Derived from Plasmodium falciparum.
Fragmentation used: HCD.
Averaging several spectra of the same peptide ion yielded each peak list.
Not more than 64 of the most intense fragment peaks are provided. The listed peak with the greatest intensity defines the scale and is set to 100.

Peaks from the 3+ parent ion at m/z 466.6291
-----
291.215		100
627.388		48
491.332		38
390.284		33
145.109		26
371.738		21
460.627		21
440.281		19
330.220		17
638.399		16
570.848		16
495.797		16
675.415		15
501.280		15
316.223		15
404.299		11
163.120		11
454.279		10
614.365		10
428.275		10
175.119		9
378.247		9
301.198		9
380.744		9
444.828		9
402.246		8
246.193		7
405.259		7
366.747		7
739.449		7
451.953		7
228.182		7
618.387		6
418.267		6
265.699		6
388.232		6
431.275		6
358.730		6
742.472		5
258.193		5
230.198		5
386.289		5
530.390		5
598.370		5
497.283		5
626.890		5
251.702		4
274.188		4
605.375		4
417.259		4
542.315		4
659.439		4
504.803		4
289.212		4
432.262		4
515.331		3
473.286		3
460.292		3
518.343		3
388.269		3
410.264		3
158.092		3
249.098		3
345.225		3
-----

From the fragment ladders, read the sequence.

Precursor at m/z 466.6291 and 3+, hence neutral mass 1396.865 Da.

The y-ion series, read from the C-terminus, with a start of 19.018 (water plus a proton):
y1 291.215: +272.197 = K(+144.10)
y2 390.284: +99.069 = V
y3 491.332: +101.048 = T
y4 638.399: +147.067 = F
y5 739.449: +101.050 = T
The last y ion falls 658.42 short of MH+, which corresponds to an unassigned stretch

b series, N-terminal end first, starting from the mass of a proton (1.007):
b1 258.193: +257.186 = L/I with the terminal +144.10
b2 530.390: +272.197 = K(+144.10)
b3 659.439: +129.049 = E

Sequence matched: [iTRAQ4plex]-LK[iTRAQ4plex]ETFTVK[iTRAQ4plex] (theoretical mass 1396.866 Da). Telling L from I takes more than these masses.

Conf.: secure, 99%
Ions assigned:
cleaved tag 145.109
a_1 230.198
b_1 258.193
b_2^2 265.699
y_1-NH3 274.188
y_1 291.215
b_3^2 330.220
b_4-H2O^2 371.738
b_4^2 380.744
y_2 390.284
internal K[iTRAQ4plex]E 402.246
b_5^2 454.279
p-H2O^3 460.627
y_3 491.332
b_6-H2O^2 495.797
b_6^2 504.803
b_2 530.390
y_7^2 570.848
y_4 638.399
b_3 659.439
y_5 739.449
b_4-H2O 742.472